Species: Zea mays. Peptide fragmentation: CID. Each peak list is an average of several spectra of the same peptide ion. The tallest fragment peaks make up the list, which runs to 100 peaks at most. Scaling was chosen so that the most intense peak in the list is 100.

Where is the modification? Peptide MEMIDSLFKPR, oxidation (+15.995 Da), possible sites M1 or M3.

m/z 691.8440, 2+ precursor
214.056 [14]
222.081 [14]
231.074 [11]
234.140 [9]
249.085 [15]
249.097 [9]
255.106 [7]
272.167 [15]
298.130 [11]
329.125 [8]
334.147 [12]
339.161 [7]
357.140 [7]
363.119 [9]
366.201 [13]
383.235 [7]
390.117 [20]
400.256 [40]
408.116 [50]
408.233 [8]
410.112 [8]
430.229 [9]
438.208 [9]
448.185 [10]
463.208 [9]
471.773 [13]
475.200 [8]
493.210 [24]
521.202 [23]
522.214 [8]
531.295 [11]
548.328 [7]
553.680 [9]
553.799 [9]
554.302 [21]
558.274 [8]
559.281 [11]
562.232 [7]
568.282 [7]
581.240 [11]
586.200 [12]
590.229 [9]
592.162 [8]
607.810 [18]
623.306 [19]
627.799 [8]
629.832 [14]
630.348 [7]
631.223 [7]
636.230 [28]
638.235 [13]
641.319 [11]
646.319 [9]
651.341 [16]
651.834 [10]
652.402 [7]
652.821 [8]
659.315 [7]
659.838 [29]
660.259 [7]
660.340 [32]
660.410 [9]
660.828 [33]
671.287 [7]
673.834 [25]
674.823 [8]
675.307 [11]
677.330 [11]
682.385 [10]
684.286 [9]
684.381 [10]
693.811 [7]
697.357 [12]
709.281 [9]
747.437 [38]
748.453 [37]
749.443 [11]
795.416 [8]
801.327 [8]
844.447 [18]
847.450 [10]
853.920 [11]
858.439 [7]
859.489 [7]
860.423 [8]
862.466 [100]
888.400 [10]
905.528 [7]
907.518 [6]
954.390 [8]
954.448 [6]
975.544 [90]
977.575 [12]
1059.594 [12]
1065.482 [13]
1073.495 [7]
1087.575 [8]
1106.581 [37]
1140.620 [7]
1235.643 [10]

The site is M1, that is, M[+15.9949]EMIDSLFKPR. Placement on M1 fits y9++ at 553.799, y9 at 1106.581 and y10 at 1235.643; placement on M3 does not.

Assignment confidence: 0.99
Assignments: a2 at 249.085 | y2 at 272.167 | y3-NH3 at 383.235 | b3-H2O at 390.117 | y3 at 400.256 | b3 at 408.116 | int. DSLF at 463.208 | a4 at 493.210 | b4 at 521.202 | b4 iso1 at 522.214 | y9++ at 553.799 | b5 at 636.230 | precursor-CH4SO++ at 659.838 | precursor-CH4SO++ iso1 at 660.340 | y5 at 660.410 | y6 at 747.437 | y7-H2O at 844.447 | y7 at 862.466 | y8 at 975.544 | y9 at 1106.581 | y10 at 1235.643